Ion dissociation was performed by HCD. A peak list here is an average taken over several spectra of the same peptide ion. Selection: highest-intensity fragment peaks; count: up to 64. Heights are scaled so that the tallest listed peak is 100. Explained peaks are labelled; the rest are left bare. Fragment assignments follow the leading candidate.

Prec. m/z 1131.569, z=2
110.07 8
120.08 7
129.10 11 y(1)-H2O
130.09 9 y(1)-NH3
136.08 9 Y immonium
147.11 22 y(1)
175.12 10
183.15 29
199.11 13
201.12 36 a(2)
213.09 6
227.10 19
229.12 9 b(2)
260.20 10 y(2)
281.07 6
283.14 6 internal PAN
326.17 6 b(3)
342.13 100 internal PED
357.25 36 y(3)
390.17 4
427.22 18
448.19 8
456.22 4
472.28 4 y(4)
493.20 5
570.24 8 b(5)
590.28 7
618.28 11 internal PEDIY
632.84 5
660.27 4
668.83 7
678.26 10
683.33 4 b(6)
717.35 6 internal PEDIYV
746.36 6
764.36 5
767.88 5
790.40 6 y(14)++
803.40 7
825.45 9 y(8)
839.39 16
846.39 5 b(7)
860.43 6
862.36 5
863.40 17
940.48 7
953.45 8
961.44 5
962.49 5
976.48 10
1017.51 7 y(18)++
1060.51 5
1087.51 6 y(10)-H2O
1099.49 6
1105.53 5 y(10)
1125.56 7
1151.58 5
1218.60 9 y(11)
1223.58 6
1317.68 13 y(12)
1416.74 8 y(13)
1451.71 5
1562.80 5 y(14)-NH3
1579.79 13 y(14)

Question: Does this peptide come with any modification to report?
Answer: Yes, the peptide is modified: a potassium ion in place of a proton on E11.

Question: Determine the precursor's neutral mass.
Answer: Multiplying (m/z − 1.00728) by 2 gives a neutral mass of 2261.123 Da.

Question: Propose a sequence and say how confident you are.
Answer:
* DLPEDIYVVIEIPANADPIK with a potassium ion in place of a proton (+37.956 Da) (unlocalised), probability 0.99